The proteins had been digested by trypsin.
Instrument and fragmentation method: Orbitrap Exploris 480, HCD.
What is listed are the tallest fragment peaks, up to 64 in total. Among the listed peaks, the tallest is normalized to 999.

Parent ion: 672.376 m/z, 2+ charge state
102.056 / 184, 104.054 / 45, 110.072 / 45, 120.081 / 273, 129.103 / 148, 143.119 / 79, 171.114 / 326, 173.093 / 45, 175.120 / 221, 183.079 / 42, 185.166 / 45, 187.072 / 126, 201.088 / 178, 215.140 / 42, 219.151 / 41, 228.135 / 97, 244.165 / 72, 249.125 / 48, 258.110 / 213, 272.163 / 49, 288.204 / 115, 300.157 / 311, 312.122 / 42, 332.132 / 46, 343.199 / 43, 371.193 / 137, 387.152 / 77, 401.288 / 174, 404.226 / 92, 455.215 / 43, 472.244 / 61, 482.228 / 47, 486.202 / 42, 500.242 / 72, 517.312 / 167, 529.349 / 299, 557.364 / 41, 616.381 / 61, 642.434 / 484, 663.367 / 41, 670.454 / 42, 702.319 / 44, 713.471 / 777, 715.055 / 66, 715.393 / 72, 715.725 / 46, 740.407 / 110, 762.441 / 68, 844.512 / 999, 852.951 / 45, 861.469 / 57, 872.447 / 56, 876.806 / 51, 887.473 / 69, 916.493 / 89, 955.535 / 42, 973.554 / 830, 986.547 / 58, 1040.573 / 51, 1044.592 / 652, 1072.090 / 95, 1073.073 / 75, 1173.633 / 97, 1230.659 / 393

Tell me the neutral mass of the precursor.
Neutral mass: 1342.737 Da; formula: (m/z − 1.00728) × 2.

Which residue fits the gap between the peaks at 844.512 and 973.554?
That is a gap of 129.042, so it matches glutamate (E) (residue mass 129.043).

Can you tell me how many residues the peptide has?
Residues: 12.

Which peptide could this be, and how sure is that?
LGEAEMALQLLR
Probability correct: 0.99

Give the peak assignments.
{"102.056": "immonium E", "104.054": "immonium M", "143.119": "a(2)", "171.114": "b(2)", "173.093": "internal EA-28", "175.120": "y(1)", "183.079": "internal EA-18", "187.072": "internal GE", "201.088": "internal EA", "258.110": "internal GEA", "272.163": "a(3)", "288.204": "y(2)", "300.157": "b(3)", "332.132": "internal AEM", "343.199": "a(4)", "371.193": "b(4)", "387.152": "internal GEAE", "401.288": "y(3)", "472.244": "a(5)", "482.228": "b(5)-18", "500.242": "b(5)", "529.349": "y(4)", "642.434": "y(5)", "663.367": "precursor-18^2", "702.319": "b(7)", "713.471": "y(6)", "844.512": "y(7)", "973.554": "y(8)", "1044.592": "y(9)", "1173.633": "y(10)", "1230.659": "y(11)"}

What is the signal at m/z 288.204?
m/z 288.204 = y(2); the last 2 residues (LR), charge 1+.

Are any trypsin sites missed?
The peptide contains none.